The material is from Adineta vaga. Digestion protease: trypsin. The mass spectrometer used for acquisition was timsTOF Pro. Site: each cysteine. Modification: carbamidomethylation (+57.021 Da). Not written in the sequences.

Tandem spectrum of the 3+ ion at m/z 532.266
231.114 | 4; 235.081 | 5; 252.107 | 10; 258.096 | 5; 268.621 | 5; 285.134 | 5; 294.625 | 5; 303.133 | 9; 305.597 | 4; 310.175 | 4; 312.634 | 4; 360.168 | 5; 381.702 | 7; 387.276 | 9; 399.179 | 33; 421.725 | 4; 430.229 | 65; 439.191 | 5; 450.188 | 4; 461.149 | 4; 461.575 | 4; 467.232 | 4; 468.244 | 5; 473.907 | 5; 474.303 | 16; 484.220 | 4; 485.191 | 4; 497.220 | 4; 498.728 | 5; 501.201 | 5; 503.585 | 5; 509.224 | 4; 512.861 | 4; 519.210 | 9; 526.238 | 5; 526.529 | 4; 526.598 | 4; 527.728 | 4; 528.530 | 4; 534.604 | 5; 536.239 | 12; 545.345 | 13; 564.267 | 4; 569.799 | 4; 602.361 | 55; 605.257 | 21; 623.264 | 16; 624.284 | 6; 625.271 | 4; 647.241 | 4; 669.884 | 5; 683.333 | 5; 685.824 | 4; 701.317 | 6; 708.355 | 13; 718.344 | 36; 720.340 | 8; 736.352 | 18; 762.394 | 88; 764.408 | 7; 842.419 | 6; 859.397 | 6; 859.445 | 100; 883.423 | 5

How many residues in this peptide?
The peptide has 14 residues.

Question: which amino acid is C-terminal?
R, that is, arginine.

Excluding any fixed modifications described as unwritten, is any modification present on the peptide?
No modifications to list.

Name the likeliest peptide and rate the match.
NHFHSLPCGASVIR, 0.99

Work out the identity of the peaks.
  235.081 b2-NH3
  252.107 b2
  268.621 b4^2
  285.134 internal HF
  303.133 b5-H2O^2
  360.168 b6-NH3^2
  381.702 y7^2
  387.276 y3
  399.179 b3
  430.229 y8^2
  474.303 y4
  497.220 b8^2
  509.224 internal HFHS
  519.210 b4-NH3
  526.598 prec-NH3^3
  536.239 b4
  545.345 y5
  602.361 y6
  605.257 b5-H2O
  623.264 b5
  708.355 a6
  718.344 b6-H2O
  736.352 b6
  762.394 y7
  842.419 y8-NH3
  859.445 y8

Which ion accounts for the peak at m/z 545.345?
The peak at m/z 545.345 is y5: the last 5 residues (ASVIR), charge 1+.